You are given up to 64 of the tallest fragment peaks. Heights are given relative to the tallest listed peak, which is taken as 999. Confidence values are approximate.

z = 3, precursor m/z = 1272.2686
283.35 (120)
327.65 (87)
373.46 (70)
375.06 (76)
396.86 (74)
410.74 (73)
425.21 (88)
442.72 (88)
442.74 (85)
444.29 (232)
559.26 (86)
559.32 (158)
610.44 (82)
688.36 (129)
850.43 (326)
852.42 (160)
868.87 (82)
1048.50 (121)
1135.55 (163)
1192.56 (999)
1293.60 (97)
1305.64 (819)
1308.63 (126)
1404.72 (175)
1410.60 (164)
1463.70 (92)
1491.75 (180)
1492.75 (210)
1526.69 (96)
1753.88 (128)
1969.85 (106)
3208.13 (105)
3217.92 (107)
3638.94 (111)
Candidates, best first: {"DMAQLSEVHPGNYTFYDVQQSVIGSC[Carbamidomethyl]SLEDVAVR": "90%"}
Modified residues: carbamidomethylation on C26
Chemical formula: C164H252N44O57S2
Calculated monoisotopic mass: 3813.7614 Da
Mass error: +5.9 ppm
Bonds covered: 10 of 33
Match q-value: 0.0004
Protein match: D-serine dehydratase-like domain-containing protein (A0A8C4NYK0)
Organism: Dicentrarchus labrax
Ion assignments: 444.29 is y4 | 559.26 is b5 | 559.32 is y5 | 688.36 is y6 | 1048.50 is y9 | 1135.55 is y10 | 1192.56 is y11 | 1305.64 is y12 | 1404.72 is y13 | 1491.75 is y14 | 1492.75 is y14 M+1

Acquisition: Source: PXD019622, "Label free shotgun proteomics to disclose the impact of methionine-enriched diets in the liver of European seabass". This sample is of Dicentrarchus labrax origin. Experimental condition: material: liver; time: 85 days of feeding. Proteins were digested with trypsin. Instrument: Q Exactive.